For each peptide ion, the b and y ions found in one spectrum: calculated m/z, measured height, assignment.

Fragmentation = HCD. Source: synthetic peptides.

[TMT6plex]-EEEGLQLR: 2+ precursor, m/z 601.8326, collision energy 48
[175.119, 999] "y1";
[674.319, 759] "b4";
[359.213, 360] "b1";
[488.255, 320] "b2";
[617.298, 290] "b3";
[586.367, 180] "y5";
[288.203, 150] "y2";
[787.404, 150] "b5";
[715.410, 70] "y6";
[844.452, 60] "y7";
[416.262, 50] "y3";
[915.462, 40] "b6";
[529.346, 20] "y4"

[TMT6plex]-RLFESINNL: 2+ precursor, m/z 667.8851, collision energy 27
[602.338, 999] "b8++";
[545.316, 490] "b7++";
[246.145, 180] "y2";
[360.188, 160] "y3";
[388.237, 130] "b4++";
[975.582, 130] "b6";
[488.295, 120] "b6++";
[1089.625, 120] "b7";
[775.466, 90] "b4";
[431.753, 80] "b5++";
[386.271, 50] "b1";
[862.498, 50] "b5";
[499.355, 40] "b2";
[132.102, 30] "y1";
[560.304, 30] "y5";
[646.424, 20] "b3";
[1203.668, 20] "b8";
[473.272, 10] "y4"

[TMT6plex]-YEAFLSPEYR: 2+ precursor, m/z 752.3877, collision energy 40
[338.182, 999] "y2";
[740.382, 679] "b4";
[175.119, 629] "y1";
[593.313, 609] "b3";
[522.276, 569] "b2";
[393.234, 310] "b1";
[853.466, 310] "b5";
[940.498, 220] "b6";
[982.499, 220] "y8";
[564.278, 180] "y4";
[651.310, 150] "y5";
[1111.542, 140] "y9";
[911.462, 100] "y7";
[764.394, 90] "y6";
[1166.593, 50] "b8";
[467.225, 20] "y3";
[556.275, 20] "y9++"

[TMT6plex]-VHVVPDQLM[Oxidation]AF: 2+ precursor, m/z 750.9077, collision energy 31
[664.434, 999] "b4";
[502.790, 370] "b7++";
[565.366, 340] "b3";
[559.332, 290] "b8++";
[1004.573, 140] "b7";
[466.298, 130] "b2";
[876.514, 130] "b6";
[632.850, 120] "b9++";
[1117.657, 90] "b8";
[384.159, 70] "y3";
[837.381, 60] "y7";
[329.239, 50] "b1";
[438.761, 50] "b6++";
[668.368, 30] "b10++";
[237.123, 20] "y2";
[497.243, 10] "y4"

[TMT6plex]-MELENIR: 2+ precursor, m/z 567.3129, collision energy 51
[490.253, 999] "b2";
[175.119, 589] "y1";
[361.211, 340] "b1";
[603.337, 270] "b3";
[732.380, 140] "b4";
[402.246, 120] "y3";
[288.203, 100] "y2";
[644.373, 60] "y5";
[531.289, 20] "y4";
[773.415, 20] "y6";
[846.423, 20] "b5"

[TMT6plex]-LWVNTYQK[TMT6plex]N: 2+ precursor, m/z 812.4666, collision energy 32
[343.254, 999] "b1";
[746.440, 636] "b8++";
[529.334, 454] "b2";
[996.531, 431] "y6";
[628.402, 363] "b3";
[1281.679, 363] "y8";
[1095.600, 295] "y7";
[490.319, 204] "y2";
[781.441, 204] "y4";
[742.445, 182] "b4";
[618.377, 159] "y3";
[882.488, 159] "y5";
[843.493, 136] "b5";
[1134.615, 114] "b7"

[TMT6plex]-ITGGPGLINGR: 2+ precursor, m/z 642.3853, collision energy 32
[941.516, 999] "y10";
[343.254, 589] "b1";
[825.503, 519] "b7";
[712.419, 360] "b6";
[840.469, 320] "y9";
[175.119, 290] "y1";
[558.345, 240] "b4";
[938.587, 210] "b8";
[444.302, 190] "b2";
[726.426, 150] "y7";
[1109.652, 150] "b10";
[783.447, 110] "y8";
[1052.630, 100] "b9";
[501.323, 90] "b3";
[232.140, 70] "y2";
[459.267, 60] "y4";
[346.183, 50] "y3"

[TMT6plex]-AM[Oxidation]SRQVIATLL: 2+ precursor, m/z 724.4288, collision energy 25
[658.882, 999] "b10++";
[602.339, 549] "b9++";
[516.297, 190] "b7++";
[551.816, 180] "b8++";
[245.186, 100] "y2";
[1102.624, 60] "b8";
[301.207, 50] "b1";
[417.271, 50] "y4";
[346.234, 40] "y3";
[459.755, 40] "b6++";
[918.503, 40] "b6";
[1031.587, 30] "b7"

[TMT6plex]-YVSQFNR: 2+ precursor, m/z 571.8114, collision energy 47
[175.119, 999] "y1";
[393.234, 989] "b1";
[492.302, 619] "b2";
[579.334, 460] "b3";
[707.393, 290] "b4";
[289.162, 140] "y2";
[651.321, 140] "y5";
[750.389, 130] "y6";
[436.230, 120] "y3";
[564.289, 60] "y4";
[854.461, 20] "b5"

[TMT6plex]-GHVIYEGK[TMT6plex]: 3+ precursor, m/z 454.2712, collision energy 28
[523.319, 999] "b3";
[725.403, 969] "y4";
[424.251, 839] "b2";
[433.297, 829] "y2";
[562.340, 689] "y3";
[318.705, 480] "b4++";
[262.163, 470] "b3++";
[636.403, 370] "b4";
[400.237, 170] "b5++";
[464.758, 130] "b6++";
[212.629, 90] "b2++";
[376.276, 90] "y1";
[363.205, 80] "y4++";
[838.487, 80] "y5";
[799.466, 40] "b5"